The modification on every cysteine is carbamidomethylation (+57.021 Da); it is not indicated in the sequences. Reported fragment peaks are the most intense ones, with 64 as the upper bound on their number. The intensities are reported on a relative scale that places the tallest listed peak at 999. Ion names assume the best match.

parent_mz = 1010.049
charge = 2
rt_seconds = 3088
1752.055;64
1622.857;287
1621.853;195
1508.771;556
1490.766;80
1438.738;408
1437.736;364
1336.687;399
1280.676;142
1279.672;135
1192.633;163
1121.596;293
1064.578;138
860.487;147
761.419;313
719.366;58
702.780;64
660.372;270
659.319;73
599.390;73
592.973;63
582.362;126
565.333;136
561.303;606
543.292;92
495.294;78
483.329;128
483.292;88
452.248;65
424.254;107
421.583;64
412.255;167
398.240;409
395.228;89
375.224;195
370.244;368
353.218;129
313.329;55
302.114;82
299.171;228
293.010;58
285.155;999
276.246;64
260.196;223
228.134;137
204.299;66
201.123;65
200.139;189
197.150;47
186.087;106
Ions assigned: {"y2": 260.196, "y3": 375.224, "y4": 561.303, "y5": 660.372, "y6": 761.419, "y7": 860.487, "y9": 1064.578, "y10": 1121.596, "y11": 1192.633, "y12": 1279.672, "y13": 1336.687, "y14": 1437.736, "y14²⁺": 719.366, "y15": 1508.771, "y16": 1621.853, "b3": 285.155, "b4": 398.240, "b6": 582.362, "y4-H2O": 543.292, "y15-H2O": 1490.766, "b6-NH3": 565.333, "a4": 370.244, "internal AN": 186.087, "internal NI-CO": 200.139, "internal VT": 201.123, "internal NI": 228.134, "internal ANI": 299.171, "internal WD": 302.114, "internal ANIL": 412.255, "y12 iso1": 1280.676, "y14 iso1": 1438.738, "y16 iso1": 1622.857}
Top hit: VANILATGSAGGFVTVWDLK (high)
Chemical formula: C93H147N23O27 | Share of listed intensity explained: 85% | Backbone bonds with an ion: 15 of 19 | Protein match: Protein transport protein SEC31 (CTHT_0002660, G0RZE3) | Observed mass: 2018.083 Da

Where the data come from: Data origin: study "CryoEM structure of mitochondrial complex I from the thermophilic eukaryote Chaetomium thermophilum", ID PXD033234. The sample analysed here came from Thermochaetoides thermophila. For digestion, trypsin was used. Instrument = Orbitrap Fusion Lumos; fragmentation = HCD.